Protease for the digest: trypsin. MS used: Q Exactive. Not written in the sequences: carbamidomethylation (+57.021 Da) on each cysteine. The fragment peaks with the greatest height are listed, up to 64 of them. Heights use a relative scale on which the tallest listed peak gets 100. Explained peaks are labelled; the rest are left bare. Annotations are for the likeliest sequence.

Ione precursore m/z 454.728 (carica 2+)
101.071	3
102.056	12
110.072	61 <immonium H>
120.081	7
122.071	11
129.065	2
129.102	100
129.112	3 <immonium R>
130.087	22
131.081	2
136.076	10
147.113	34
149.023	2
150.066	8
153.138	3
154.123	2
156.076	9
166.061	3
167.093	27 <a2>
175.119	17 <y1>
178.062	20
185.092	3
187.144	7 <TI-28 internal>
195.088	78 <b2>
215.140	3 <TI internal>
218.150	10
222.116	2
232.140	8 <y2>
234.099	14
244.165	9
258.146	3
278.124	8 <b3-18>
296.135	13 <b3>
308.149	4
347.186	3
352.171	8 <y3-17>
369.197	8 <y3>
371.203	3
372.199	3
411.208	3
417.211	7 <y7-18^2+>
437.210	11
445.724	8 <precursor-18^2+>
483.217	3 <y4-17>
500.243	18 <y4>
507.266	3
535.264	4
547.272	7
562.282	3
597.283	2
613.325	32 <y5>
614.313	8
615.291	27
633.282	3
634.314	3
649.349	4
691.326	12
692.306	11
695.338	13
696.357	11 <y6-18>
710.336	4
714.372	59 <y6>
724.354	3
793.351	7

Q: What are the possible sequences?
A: GHTIMHGR
ID confidence: 0.99
Lower-ranked matches: none

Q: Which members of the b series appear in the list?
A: b2 and b3.

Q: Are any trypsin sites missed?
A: No missed sites.

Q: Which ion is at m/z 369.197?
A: At m/z 369.197: y3, corresponding to the last 3 residues (HGR), charge 1+.